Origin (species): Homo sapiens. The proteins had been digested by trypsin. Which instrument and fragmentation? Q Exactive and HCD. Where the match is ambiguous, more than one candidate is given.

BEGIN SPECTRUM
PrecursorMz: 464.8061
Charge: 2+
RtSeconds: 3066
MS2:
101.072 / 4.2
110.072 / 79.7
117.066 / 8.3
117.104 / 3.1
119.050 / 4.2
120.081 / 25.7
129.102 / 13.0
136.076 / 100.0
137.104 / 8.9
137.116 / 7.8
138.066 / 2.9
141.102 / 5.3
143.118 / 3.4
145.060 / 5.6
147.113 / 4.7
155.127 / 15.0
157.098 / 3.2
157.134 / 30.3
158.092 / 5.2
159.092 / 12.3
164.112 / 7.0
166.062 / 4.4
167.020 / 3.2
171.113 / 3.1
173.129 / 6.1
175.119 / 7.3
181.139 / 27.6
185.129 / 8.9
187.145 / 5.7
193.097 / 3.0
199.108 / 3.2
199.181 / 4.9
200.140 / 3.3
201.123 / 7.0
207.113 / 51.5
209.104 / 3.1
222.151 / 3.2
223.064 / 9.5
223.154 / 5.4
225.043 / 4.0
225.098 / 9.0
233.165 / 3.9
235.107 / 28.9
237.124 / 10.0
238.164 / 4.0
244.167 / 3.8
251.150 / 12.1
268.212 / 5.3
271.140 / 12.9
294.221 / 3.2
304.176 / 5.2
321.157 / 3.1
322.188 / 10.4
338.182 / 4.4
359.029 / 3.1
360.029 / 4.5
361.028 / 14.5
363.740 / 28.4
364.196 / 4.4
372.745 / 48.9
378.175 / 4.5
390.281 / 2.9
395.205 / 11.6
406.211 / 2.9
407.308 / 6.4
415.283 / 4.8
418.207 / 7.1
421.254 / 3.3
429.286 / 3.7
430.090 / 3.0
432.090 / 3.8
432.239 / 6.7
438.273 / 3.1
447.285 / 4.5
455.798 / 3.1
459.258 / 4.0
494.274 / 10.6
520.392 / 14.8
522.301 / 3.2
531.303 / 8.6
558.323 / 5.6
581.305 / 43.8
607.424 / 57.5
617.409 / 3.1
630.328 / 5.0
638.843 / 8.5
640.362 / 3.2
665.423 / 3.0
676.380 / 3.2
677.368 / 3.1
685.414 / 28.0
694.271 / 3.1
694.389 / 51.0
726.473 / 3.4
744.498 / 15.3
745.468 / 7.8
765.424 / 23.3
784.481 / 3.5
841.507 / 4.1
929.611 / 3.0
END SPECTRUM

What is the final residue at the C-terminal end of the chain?
Arginine, R.

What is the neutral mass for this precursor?
Take the m/z, subtract 1.00728, multiply what remains by 2, and you get 927.598 Da.

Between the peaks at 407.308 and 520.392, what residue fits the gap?
Observed 113.084, residue mass 113.084, matched to leucine or isoleucine (L/I).

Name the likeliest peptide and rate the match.
ALHSLLLR[Label:13C(6)]
Est. probability: 99%
Next best: none

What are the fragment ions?
181.14  y1
294.22  y2
407.31  y3
520.39  y4
607.42  y5
372.75  y6²⁺
429.29  y7²⁺
185.13  b2
322.19  b3
522.30  b5
164.11  y1-NH3
390.28  y3-NH3
726.47  y6-H2O
363.74  y6-H2O²⁺
304.18  b3-H2O
157.13  a2
455.80  precursor-H2O²⁺
338.18  int(LHS)
110.07  Imm-H